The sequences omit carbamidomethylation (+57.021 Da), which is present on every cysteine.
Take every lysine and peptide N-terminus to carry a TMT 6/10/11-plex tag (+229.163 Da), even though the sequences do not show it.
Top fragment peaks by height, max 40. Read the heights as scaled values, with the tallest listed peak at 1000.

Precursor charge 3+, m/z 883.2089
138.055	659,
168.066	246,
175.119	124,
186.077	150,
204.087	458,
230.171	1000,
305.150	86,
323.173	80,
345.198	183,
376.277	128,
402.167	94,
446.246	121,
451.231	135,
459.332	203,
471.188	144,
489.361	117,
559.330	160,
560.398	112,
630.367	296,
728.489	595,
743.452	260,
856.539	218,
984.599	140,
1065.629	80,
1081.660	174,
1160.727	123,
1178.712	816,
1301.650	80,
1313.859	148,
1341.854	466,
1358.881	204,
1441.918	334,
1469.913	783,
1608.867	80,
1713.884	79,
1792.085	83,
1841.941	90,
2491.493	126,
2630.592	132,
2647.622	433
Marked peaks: intact tag = 230.171; int(QPP) = 323.173; b(1) = 345.198; b(2) = 446.246; int(QPPQ) = 451.231; y(2) = 489.361; b(3) = 559.330; y(3) = 560.398; b(4) = 630.367; y(5) = 728.489; b(5) = 743.452; b(6) = 856.539; b(7) = 984.599; y(8) = 1081.660; y(9) = 1178.712; a(8) = 1313.859; b(8) = 1341.854; a(9) = 1441.918; b(9) = 1469.913; b(12) = 1792.085; precursor = 2647.622
Best match: DTLALLQKQPPQQPAAKI [confident, 99%]
PTMs: only the fixed ones; Calculated monoisotopic mass: 2646.6041 Da; Error: +0.3 ppm; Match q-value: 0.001; Species: Homo sapiens; Measured neutral mass: 2646.605 Da; Residues the ladder does not order: P11-Q12, P14-A15, K17-I18

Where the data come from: Source species: Homo sapiens. Recorded for this sample: strain: iPSC line with NKX2-1 GFP and SFTPC tdTomato reporters; material: iPSC-derived alveolar epithelial type 2 cells; genotype: doxycycline-inducible KRAS G12D in AAVS1; extract: whole proteome; tmt mix: doxycycline vs vehicle. The peptides come from proteins digested with trypsin. Instrument used: Q Exactive HF-X. Processing: isotope clusters collapsed and converted to charge 1; other peaks left as measured.